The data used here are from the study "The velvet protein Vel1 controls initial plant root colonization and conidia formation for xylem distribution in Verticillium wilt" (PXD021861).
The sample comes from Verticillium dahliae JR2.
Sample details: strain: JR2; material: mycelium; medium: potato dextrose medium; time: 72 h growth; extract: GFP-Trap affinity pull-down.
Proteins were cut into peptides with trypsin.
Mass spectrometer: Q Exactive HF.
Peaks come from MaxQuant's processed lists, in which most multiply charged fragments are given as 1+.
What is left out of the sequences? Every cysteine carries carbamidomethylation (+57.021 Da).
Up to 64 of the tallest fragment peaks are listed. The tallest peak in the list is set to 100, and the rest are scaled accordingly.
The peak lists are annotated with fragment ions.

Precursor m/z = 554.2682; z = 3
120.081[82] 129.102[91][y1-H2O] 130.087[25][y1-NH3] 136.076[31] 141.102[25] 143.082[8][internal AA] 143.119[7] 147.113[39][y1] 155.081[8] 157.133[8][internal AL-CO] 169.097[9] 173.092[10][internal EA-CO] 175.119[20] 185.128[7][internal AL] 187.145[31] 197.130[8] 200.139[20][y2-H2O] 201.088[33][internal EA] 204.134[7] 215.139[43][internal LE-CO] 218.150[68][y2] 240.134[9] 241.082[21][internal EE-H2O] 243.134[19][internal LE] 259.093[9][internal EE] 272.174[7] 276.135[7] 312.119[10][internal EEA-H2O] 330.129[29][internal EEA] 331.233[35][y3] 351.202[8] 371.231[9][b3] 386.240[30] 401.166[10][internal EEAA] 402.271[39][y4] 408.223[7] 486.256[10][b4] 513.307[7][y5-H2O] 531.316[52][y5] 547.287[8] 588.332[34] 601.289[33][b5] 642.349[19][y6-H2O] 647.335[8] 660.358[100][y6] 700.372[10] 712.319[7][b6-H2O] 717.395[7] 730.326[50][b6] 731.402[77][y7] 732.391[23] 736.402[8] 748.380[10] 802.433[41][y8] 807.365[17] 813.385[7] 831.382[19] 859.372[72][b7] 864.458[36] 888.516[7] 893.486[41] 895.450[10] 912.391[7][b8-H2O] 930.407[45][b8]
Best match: KLEDDEEAAEEALAK
Confidence in the match: very strong, 99%
PTMs: none; Theoretical neutral mass: 1659.7839 Da; Precursor error: -0.7 ppm; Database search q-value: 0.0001